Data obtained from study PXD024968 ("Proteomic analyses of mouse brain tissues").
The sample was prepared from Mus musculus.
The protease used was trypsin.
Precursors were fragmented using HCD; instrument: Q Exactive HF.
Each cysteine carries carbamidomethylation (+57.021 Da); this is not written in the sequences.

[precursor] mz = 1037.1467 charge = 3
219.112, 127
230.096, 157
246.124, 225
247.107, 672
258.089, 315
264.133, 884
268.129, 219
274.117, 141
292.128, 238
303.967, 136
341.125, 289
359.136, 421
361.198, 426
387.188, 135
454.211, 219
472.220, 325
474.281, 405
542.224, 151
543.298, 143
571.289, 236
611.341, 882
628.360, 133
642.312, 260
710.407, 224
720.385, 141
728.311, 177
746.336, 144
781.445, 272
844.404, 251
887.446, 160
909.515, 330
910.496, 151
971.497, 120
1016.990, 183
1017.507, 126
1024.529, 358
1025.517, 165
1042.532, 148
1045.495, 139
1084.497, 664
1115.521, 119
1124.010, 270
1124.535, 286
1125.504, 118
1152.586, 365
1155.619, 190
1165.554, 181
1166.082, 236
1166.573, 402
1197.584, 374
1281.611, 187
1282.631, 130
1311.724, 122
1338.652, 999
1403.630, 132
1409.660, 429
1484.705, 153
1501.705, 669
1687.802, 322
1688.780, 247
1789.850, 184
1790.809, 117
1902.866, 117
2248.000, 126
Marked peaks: [(361.20, "y2"), (474.28, "y3"), (611.34, "y4"), (710.41, "y5"), (781.45, "y6"), (909.52, "y7"), (1024.53, "y8"), (1152.59, "y9"), (1281.61, "y10"), (1338.65, "y11"), (1501.71, "y12"), (1687.80, "y13"), (844.40, "y13++"), (1045.50, "y16++"), (2248.00, "y18"), (1409.66, "y23++"), (292.13, "b2"), (1484.71, "y12-NH3"), (1115.52, "y18-H2O++"), (1165.55, "y19-NH3++"), (274.12, "b2-H2O"), (264.13, "a2"), (230.10, "PC-CO internal"), (258.09, "PC internal"), (341.13, "PCT-H2O internal"), (359.14, "PCT internal"), (472.22, "PCTL internal"), (571.29, "PCTLV internal")]
Possible peptides:
1) QYPCTLVGTWN[+0.9840]TWYGEQDQAVHLWR	less likely, 30%
2) QYPCTLVGTWNTWYGEQDQAVHLWR isolated at M+1	less likely, 30%
3) something unlisted	about even, 40%
The extra dalton could be deamidation or an isotope peak.